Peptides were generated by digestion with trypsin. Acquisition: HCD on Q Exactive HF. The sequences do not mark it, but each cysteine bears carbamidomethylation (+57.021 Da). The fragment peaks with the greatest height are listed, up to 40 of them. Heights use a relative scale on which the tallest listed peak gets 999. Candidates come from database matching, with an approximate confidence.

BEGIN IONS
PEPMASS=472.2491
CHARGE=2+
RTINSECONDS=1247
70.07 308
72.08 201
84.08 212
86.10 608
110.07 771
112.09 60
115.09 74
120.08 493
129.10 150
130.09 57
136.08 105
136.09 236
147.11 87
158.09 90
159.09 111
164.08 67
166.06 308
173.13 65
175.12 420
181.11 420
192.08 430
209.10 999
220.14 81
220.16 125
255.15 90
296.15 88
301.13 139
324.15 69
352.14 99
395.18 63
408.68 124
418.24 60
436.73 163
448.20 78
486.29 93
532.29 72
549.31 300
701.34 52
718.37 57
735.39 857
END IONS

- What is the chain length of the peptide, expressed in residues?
  It contains 7 residues.

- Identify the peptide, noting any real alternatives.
  - AHWNFLR 0.99

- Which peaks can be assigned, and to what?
  86.10 → immonium L/I
110.07 → immonium H
112.09 → immonium R-NH3
120.08 → immonium F
158.09 → y1-NH3
159.09 → immonium W
175.12 → y1
181.11 → a2
209.10 → b2
296.15 → internal-HW-CO
301.13 → internal-WN
324.15 → internal-HW
395.18 → b3
418.24 → y3-NH3
436.73 → y6^2
448.20 → internal-WNF
532.29 → y4-NH3
549.31 → y4
718.37 → y5-NH3
735.39 → y5

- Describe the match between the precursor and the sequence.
  With a calculated m/z of 472.2485, the error comes to +1.3 ppm.

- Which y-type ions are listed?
  y1, y4, y5 and y6.